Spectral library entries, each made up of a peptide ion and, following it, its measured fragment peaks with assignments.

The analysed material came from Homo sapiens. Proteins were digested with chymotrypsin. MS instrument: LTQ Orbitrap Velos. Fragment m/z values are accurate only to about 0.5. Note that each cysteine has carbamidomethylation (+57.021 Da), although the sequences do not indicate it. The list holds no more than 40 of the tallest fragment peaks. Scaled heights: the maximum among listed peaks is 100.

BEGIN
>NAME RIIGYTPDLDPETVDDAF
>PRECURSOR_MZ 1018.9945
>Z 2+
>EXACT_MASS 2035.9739
n	m/e	Intensity [%]	label
1	542.3	6
2	603.4	18	b_5
3	704.5	40	b_6
4	705.5	11	b_6 13C
5	777.2	16
6	786.2	9	b_14++
7	843.5	16	b_15++
8	844.4	6
9	892.3	8
10	893.5	67	y_8
11	894.5	20	y_8 13C
12	901.0	10	b_16++
13	901.7	13
14	916.6	13	b_8
15	917.7	5	b_8 13C
16	922.8	5
17	927.8	37
18	936.8	100	b_17++
19	937.7	8
20	993.2	5
21	1001.3	11
22	1008.5	15	y_9
23	1009.8	7
24	1029.7	35	b_9
25	1030.7	16	b_9 13C
26	1144.7	91	b_10
27	1145.7	43	b_10 13C
28	1146.6	7
29	1333.6	46	y_12
30	1334.6	27	y_12 13C
31	1335.6	6
32	1370.8	15	b_12
33	1371.8	8	b_12 13C
34	1434.7	20	y_13
35	1435.7	14	y_13 13C
36	1471.8	7	b_13
37	1570.9	25	b_14
38	1571.9	14	b_14 13C
39	1654.8	8	y_15
40	1655.7	6	y_15 13C
END
Reliability: very high, 99%